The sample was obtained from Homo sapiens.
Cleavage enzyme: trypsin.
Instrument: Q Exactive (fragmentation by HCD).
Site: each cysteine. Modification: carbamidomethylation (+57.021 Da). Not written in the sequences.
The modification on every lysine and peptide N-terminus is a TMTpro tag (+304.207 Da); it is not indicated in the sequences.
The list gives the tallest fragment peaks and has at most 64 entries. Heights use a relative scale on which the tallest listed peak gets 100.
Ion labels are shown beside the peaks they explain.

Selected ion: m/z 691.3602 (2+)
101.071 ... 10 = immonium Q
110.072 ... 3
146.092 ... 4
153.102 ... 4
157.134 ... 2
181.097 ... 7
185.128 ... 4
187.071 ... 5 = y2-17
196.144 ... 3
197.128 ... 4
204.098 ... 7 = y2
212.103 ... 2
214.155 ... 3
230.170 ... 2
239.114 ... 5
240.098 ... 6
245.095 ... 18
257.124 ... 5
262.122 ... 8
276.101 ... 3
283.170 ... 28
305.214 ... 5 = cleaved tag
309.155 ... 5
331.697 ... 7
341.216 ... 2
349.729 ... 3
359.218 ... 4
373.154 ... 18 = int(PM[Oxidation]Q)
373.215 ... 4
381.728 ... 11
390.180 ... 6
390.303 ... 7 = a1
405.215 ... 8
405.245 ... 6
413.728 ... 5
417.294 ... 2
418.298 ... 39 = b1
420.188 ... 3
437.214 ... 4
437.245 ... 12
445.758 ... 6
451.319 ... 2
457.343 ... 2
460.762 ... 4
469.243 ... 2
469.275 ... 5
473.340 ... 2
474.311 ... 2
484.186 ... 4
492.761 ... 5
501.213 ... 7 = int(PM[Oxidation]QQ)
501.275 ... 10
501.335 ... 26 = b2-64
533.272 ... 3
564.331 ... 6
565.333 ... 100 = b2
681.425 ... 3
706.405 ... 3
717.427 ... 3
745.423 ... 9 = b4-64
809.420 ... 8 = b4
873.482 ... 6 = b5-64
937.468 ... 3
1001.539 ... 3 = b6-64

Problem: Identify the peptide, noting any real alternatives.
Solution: LM[Oxidation]PM[Oxidation]QQIAN, probability 99%

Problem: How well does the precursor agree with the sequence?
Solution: m/z calculated: 691.3606. Resulting error: -0.5 ppm.

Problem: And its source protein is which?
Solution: Succinyl-CoA:3-ketoacid coenzyme A transferase 1, mitochondrial (OXCT1, P55809), residues 512 to 520.

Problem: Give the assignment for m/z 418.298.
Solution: m/z 418.298 = b1; the first residue (L), charge 1+.